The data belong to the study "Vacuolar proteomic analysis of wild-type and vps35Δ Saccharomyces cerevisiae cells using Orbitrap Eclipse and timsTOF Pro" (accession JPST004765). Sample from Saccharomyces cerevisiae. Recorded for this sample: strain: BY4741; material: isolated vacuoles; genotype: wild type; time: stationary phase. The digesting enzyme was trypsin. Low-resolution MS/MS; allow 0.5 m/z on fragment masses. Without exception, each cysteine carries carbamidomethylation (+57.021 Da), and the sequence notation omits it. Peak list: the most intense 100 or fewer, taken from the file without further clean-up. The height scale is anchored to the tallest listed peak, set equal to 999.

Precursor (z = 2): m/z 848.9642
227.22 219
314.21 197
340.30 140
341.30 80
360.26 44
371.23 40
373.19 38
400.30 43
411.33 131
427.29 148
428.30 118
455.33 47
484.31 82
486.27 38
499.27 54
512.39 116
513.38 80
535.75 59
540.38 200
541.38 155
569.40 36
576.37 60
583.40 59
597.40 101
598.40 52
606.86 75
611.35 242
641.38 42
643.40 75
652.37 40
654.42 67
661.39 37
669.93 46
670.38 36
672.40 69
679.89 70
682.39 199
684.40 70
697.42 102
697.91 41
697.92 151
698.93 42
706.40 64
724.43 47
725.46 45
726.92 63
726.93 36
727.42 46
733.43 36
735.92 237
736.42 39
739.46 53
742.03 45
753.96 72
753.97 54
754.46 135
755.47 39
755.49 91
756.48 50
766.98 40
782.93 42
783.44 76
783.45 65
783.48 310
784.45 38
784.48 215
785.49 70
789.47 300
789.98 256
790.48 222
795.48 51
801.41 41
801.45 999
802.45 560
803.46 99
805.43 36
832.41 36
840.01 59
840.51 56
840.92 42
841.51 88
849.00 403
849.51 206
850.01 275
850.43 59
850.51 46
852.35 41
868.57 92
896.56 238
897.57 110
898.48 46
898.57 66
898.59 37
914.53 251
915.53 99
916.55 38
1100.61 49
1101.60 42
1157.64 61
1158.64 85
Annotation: 227.22 b2, 340.30 b3, 411.33 b4, 512.39 a5, 540.38 b5, 569.40 a6, 597.40 b6, 598.40 b6 iso1, 697.42 b12^2+, 735.92 y13^2+, 783.48 b7, 789.47 b14^2+, 801.45 y7, 802.45 y7 iso1, 868.57 a8, 896.56 b8, 897.57 b8 iso1, 914.53 y8, 915.53 y8 iso1, 1100.61 y9, 1101.60 y9 iso1, 1157.64 y10
Candidate: ILIAEGWIPRDELAT (confidence 0.99)
Chemical formula: C78H125N19O23
Bond coverage: 9 of 14
Protein match: V-type proton ATPase subunit a, vacuolar isoform (VPH1, P32563)
Residues: 334-348
Protein's organism: Saccharomyces cerevisiae